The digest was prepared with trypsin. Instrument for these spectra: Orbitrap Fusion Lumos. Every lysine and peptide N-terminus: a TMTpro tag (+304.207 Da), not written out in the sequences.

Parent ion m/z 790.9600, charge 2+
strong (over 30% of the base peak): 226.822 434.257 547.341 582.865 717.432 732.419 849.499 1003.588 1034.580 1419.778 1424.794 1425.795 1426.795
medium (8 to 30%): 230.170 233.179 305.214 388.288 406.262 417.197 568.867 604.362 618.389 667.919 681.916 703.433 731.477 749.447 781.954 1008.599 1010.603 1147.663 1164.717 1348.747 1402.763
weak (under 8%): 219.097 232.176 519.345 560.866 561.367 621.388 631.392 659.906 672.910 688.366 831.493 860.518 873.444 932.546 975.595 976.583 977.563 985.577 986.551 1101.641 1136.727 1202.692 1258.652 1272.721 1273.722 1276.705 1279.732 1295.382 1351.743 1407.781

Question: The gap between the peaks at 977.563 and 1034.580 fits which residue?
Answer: gap=57.017; residue=glycine (G); residue mass=57.021

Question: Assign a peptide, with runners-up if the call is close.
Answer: EIGQKPTAE, 99%

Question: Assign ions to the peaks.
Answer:
- y2+, 219.097
- y4+, 417.197
- y5+, 849.499
- y6+, 977.563
- y7+, 1034.580
- y8+, 1147.663
- b1+, 434.257
- b2+, 547.341
- b3+, 604.362
- b4+, 732.419
- b5+, 1164.717
- b5++, 582.865
- b6++, 631.392
- b7++, 681.916
- b8++, 717.432
- y5-H2O+, 831.493
- b7-H2O++, 672.910
- a1+, 406.262
- a2+, 519.345
- a5+, 1136.727
- parent-H2O++, 781.954
- internal-QK, 561.367
- internal-GQK, 618.389
- internal-IGQK, 731.477
- whole tag, 305.214

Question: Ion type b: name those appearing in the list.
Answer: b1, b2, b3, b4, b5, b6, b7 and b8.

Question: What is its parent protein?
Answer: Transcriptional regulator, MarR family (Bd0646, Q6MQ39), residues 175 to 183.

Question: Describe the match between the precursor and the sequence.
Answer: The expected m/z is 790.9606, making the error -0.8 ppm.

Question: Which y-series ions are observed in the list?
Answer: y2, y4, y5, y6, y7 and y8.